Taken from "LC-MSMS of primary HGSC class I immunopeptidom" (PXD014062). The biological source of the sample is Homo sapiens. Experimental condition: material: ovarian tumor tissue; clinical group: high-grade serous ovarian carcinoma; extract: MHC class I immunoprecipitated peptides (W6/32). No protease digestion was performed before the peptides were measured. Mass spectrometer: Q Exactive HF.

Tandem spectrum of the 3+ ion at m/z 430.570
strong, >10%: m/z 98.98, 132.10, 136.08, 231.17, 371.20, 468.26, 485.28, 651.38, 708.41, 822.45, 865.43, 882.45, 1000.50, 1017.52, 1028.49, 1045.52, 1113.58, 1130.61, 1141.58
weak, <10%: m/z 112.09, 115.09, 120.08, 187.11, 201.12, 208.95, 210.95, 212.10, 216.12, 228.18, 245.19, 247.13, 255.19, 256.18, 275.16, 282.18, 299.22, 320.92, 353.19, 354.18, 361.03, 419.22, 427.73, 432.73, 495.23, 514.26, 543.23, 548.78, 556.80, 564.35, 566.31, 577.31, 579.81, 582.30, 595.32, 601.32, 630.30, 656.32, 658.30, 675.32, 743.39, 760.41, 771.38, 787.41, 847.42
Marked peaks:
b3 371.20
b8-NH3 865.43
b9-NH3 1028.49
y6 708.41
y1 132.10
b8 882.45
b10-NH3 1141.58
b9 1045.52
b4 468.26
immonium Y 136.08
a9 1017.52
y7 822.45
y5 651.38
int. PN 212.10
b9-H2O++ 514.26
y4 564.35
b2 256.18
b10++ 579.81
immonium R-NH3 112.09
b3-NH3 354.18
b3-H2O 353.19
y2 245.19
b8-H2O++ 432.73
a2 228.18
b5 582.30
int. PNGSRY 675.32
Rank 1: RVDPNGSRYLL
Posterior probability: 99%
Monoisotopic mass: 1288.6888 Da
Intensity explained: 66%
Bonds covered: 9 of 10
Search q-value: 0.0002
Protein: DNA damage-binding protein 1 (DDB1, Q16531)
Observed mass: 1288.688 Da